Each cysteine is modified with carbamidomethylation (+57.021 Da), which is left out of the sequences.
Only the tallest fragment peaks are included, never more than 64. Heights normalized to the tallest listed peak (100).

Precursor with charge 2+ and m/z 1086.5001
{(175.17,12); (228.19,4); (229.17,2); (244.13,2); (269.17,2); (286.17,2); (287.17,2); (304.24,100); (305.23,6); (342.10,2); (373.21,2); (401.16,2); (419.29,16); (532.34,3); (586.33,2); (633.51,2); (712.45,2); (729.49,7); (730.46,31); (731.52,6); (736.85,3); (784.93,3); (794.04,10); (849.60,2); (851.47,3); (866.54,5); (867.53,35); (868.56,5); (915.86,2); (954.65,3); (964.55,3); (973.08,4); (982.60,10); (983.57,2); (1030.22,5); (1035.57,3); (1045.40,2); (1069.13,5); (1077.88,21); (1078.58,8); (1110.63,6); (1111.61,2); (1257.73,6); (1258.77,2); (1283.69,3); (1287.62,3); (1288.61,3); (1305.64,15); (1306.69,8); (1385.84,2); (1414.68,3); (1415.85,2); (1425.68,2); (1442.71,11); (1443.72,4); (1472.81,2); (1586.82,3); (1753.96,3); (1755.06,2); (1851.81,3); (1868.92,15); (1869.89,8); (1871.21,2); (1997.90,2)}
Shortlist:
1. INNEDNSQFKDHPTLN[Deamidated]ER - 99%
Elemental formula: C90H138N28O35; Monoisotopic mass: 2170.9879 Da; Share of listed intensity explained: 87%; Protein: Serine/threonine-protein kinase tousled-like 1 (TLK1, Q9UKI8)
Fragment ions: y1 175.17, b2 228.19, y2-H2O 286.17, y2 304.24, y3-H2O 401.16, y3 419.29, y4 532.34, b5 586.33, y5 633.51, y6-H2O 712.45, y6 730.46, y6 iso1 731.52, y12^2 736.85, y13-H2O^2 784.93, y13^2 794.04, y7-H2O 849.60, y14^2 851.47, y7 867.53, y7 iso1 868.56, y8-H2O 964.55, y16^2 973.08, y8 982.60, y8 iso1 983.57, y17^2 1030.22, b9-NH3 1045.40, precursor-H2O^2 1077.88, y9 1110.63, y9 iso1 1111.61, y10 1257.73, y10 iso1 1258.77, b11-H2O 1287.62, b11-NH3 1288.61, b11 1305.64, b11 iso1 1306.69, y11 1385.84, a12 1414.68, b12-NH3 1425.68, b12 1442.71, b12 iso1 1443.72, y12 1472.81, y13 1586.82, b15 1753.96, b15 iso1 1755.06, b16-NH3 1851.81, b16 1868.92, b16 iso1 1869.89, b17 1997.90

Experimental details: Species of origin: Homo sapiens. The peptides come from proteins digested with trypsin. Acquired on Orbitrap Fusion Lumos. Fragments were measured at unit resolution, so match them within 0.5 m/z.